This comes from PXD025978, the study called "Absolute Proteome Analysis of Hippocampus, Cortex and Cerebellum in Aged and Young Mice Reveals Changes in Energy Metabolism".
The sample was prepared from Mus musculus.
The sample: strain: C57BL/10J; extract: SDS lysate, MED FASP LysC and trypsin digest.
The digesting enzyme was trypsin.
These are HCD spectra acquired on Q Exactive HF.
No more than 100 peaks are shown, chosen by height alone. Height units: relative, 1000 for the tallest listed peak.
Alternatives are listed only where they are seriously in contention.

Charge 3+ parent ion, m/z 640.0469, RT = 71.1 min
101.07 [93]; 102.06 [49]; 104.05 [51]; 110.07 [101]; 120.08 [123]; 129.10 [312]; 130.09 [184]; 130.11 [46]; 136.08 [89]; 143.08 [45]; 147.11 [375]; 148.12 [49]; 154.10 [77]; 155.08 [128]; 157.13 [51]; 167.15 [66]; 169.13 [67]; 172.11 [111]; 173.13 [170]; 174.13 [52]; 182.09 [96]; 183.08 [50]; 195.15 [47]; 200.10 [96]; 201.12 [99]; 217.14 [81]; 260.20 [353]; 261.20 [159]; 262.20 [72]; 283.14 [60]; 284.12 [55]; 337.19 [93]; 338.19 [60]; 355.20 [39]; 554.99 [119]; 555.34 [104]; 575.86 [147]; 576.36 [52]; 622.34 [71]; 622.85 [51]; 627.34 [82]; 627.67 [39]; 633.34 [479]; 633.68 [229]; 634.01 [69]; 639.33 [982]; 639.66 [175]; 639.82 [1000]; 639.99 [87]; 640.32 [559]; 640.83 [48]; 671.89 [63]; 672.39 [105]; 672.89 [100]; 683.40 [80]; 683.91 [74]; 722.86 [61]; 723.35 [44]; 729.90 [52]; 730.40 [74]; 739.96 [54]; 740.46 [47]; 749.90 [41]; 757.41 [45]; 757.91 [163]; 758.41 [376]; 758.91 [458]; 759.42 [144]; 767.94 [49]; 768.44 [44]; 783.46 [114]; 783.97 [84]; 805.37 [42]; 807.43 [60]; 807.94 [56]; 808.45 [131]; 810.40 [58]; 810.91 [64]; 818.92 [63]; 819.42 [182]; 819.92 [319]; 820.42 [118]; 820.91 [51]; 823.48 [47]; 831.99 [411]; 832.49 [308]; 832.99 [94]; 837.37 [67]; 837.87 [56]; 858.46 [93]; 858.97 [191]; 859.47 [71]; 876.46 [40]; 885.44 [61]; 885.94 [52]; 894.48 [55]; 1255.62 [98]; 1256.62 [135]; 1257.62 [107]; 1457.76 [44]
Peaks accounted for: 147.11 = y1 +K; 575.86 = y10 2+; 683.40 = y12 2+ +TN; 783.46 = y14 2+ +SL; 831.99 = y15 2+ +P; 554.99 = y15 3+; 143.08 = b2 +AA; 129.10 = y1-H2O; 130.09 = y1-NH3; 823.48 = y15-NH3 2+; 130.11 = y1-H2O isotope; 148.12 = y1 isotope; 576.36 = y10 2+ isotope; 683.91 = y12 2+ isotope; 783.97 = y14 2+ isotope; 832.49 = y15 2+ isotope; 832.99 = y15 2+ 2nd isotope
Peptide matches:
- AALPSLTNPPSLSPIRRK: highly likely
Modified residues: none | Calculated monoisotopic mass: 1917.1160 Da | Precursor error: +1.5 ppm | Matched intensity: 19% | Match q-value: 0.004 | Protein: Huntingtin (Htt, P42859) | Protein positions: 1147-1164